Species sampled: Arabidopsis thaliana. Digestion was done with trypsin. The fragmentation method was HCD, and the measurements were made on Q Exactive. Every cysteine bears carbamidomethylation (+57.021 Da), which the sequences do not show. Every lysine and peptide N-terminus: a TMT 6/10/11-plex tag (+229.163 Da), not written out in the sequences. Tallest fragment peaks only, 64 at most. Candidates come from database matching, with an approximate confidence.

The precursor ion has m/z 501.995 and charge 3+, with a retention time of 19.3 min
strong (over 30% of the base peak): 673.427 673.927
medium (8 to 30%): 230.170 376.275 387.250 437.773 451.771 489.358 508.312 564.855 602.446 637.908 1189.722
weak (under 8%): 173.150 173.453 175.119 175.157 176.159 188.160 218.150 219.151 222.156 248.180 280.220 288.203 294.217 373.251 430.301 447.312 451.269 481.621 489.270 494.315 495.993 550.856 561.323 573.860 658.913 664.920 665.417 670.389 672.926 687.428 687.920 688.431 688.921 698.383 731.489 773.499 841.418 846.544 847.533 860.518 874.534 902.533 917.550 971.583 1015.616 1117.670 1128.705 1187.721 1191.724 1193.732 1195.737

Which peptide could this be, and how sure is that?
1) KGEELLK | 90%
2) KGEEILK | 10%
I/L variants: identical fragment masses.

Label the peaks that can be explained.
[(230.170, "whole tag"), (294.217, "b(1) 2+"), (376.275, "y(1)"), (387.250, "b(3) 2+"), (451.771, "b(4) 2+"), (489.358, "y(2)"), (495.993, "p-H2O 3+"), (508.312, "b(5) 2+"), (564.855, "b(6) 2+"), (602.446, "y(3)"), (731.489, "y(4)"), (773.499, "b(3)"), (860.518, "y(5)"), (874.534, "a(4)"), (902.533, "b(4)"), (917.550, "y(6)"), (1015.616, "b(5)"), (1128.705, "b(6)")]